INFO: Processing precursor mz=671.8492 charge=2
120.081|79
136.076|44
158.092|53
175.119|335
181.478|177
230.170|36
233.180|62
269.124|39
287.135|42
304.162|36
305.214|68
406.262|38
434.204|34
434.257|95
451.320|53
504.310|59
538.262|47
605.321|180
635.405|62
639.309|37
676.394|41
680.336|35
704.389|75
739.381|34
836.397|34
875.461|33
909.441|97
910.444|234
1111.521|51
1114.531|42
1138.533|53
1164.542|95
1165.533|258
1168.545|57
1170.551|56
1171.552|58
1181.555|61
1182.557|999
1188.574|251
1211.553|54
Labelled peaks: 120.081: F immonium; 158.092: y1-NH3; 175.119: y1; 287.135: y2-NH3; 304.162: y2; 305.214: tag ion; 406.262: a1; 434.204: y3-NH3; 434.257: b1; 538.262: y4; 605.321: b3; 639.309: y5; 676.394: a4; 704.389: b4; 909.441: y8
Call: (tmtpro)-EGNVTSFER
How sure: 99%
Formula: C51[13C]7H92N14[15N]2O20 | Monoisotopic mass: 1341.6849 Da | Precursor error: -0.8 ppm | Intensity explained: 30% | Bond coverage: 6 of 8 | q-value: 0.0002 | From protein: Magnesium transporter MRS2 homolog, mitochondrial (Mrs2, Q5NCE8) | Protein's organism: Mus musculus | Observed mass: 1341.684 Da

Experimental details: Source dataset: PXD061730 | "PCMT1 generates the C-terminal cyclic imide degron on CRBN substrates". Organisms in this study: Homo sapiens and Mus musculus. The protease used was trypsin. Peptides were fragmented with HCD and the spectra were recorded on Orbitrap Eclipse.